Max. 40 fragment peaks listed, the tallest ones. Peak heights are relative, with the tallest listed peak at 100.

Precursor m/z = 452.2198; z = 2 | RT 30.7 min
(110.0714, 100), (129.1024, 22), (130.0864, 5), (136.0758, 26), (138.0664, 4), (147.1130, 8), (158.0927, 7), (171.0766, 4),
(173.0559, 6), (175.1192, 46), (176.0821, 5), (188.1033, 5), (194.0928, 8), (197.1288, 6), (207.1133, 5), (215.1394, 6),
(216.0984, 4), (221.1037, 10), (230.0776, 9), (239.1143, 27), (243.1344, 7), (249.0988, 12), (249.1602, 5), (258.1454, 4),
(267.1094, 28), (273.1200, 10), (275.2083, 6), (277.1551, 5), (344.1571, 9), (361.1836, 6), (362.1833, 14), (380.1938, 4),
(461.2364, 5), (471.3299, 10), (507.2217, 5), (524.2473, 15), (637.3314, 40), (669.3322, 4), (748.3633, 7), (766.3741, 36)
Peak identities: 110.0714 -> H immonium, 136.0758 -> Y immonium, 158.0927 -> y1-17, 175.1192 -> y1, 215.1394 -> internal EL-28, 239.1143 -> a2, 243.1344 -> internal EL, 249.0988 -> b2-18, 249.1602 -> internal LY-28, 267.1094 -> b2, 273.1200 -> y2-17, 277.1551 -> internal LY, 344.1571 -> y3-17, 361.1836 -> y3, 362.1833 -> b3-18, 380.1938 -> b3, 507.2217 -> y4-17, 524.2473 -> y4, 637.3314 -> y5, 748.3633 -> y6-18, 766.3741 -> y6
Proposed peptide: HELYADR
Conf.: very strong, 99%
Competing matches: none close
Theoretical neutral mass: 902.4246 Da | Mass error: +0.5 ppm | Intensity explained: 76% | Source protein: Metallo-beta-lactamase domain protein (HMPREF0397_1738, D5REV3) | Protein's organism: Fusobacterium nucleatum | Observed mass: 902.425 Da | Order not shown by the fragments: A5-D6

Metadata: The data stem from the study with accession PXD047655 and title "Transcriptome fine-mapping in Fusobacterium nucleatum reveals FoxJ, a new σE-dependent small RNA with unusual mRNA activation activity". Material from Fusobacterium nucleatum subsp. nucleatum ATCC 23726 was analysed. Experimental condition: strain: ATCC 23726; material: cells; genome: NZ_CP028109.1. Digestion was done with trypsin. The instrument in this experiment was Orbitrap Fusion; ions were fragmented by HCD.